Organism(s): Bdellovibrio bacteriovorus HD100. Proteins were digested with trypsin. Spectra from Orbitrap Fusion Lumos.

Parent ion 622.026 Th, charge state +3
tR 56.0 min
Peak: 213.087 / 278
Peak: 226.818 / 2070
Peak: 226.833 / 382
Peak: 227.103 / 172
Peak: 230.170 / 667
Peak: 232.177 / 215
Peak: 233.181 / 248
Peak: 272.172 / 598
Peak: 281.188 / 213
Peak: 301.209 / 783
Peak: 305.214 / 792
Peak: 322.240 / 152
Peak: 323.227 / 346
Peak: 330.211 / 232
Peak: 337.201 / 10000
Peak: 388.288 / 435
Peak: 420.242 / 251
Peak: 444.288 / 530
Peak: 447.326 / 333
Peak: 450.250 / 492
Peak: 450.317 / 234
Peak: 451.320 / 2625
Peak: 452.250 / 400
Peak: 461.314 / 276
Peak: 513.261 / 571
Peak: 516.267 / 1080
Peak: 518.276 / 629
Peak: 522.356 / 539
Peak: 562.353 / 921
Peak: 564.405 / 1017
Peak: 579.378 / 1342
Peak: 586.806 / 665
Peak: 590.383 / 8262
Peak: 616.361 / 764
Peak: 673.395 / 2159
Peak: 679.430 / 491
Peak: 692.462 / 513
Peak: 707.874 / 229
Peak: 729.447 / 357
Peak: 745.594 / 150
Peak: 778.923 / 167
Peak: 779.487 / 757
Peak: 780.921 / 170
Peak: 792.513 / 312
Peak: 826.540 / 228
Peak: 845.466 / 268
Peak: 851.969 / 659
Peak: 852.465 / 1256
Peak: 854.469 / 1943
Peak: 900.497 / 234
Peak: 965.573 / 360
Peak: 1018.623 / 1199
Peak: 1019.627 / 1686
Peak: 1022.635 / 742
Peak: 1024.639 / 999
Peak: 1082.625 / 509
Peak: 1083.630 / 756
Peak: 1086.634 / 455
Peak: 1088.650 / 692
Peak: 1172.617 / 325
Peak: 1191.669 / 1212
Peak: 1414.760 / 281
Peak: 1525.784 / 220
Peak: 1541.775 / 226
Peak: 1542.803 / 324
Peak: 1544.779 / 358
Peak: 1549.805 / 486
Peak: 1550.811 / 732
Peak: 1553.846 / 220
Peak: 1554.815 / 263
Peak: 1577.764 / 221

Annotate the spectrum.
* 305.214 = tag ion
* 337.201 = b_3 2+
* 450.250 = b_5 2+
* 451.320 = y_1
* 461.314 = b_1
* 562.353 = y_2-NH3
* 579.378 = y_2
* 586.806 = b_7 2+
* 673.395 = b_3
* 692.462 = y_3
* 779.487 = y_4
* 965.573 = y_5
* 1191.669 = y_7

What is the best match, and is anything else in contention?
[+304.2071]-RPDPEWSIQK[+304.2071], secure